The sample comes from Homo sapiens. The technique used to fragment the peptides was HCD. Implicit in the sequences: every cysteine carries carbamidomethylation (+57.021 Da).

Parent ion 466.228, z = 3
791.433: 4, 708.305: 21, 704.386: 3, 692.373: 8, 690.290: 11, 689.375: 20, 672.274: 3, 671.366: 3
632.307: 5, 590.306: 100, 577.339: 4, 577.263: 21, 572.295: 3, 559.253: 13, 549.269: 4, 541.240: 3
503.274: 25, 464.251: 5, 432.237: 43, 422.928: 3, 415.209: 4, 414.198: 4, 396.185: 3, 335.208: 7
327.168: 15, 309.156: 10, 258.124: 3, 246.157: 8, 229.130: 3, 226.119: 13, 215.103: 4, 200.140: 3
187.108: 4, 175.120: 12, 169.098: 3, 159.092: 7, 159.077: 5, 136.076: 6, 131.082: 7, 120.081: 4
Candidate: PQTSYMVSAWAR
Estimated confidence: confident
Intensity explained: 87%
Backbone bonds with an ion: 10 of 11
Source protein: Ran-binding protein 6 (RANBP6, O60518)
Order taken from the database: P1-Q2
Ion assignments:
131.08  SA-CO internal
136.08  immonium Y
159.08  SA internal
159.09  immonium W
169.10  VS-H2O internal
175.12  y1
187.11  VS internal
226.12  b2
229.13  y2-NH3
246.16  y2
258.12  AW internal
309.16  b3-H2O
327.17  b3
396.19  b4-H2O
414.20  b4
415.21  y3-NH3
432.24  y3
503.27  y4
549.27  a5
559.25  b5-H2O
572.30  y5-H2O
577.26  b5
590.31  y5
671.37  y6-H2O
689.38  y6
690.29  b6-H2O
708.31  b6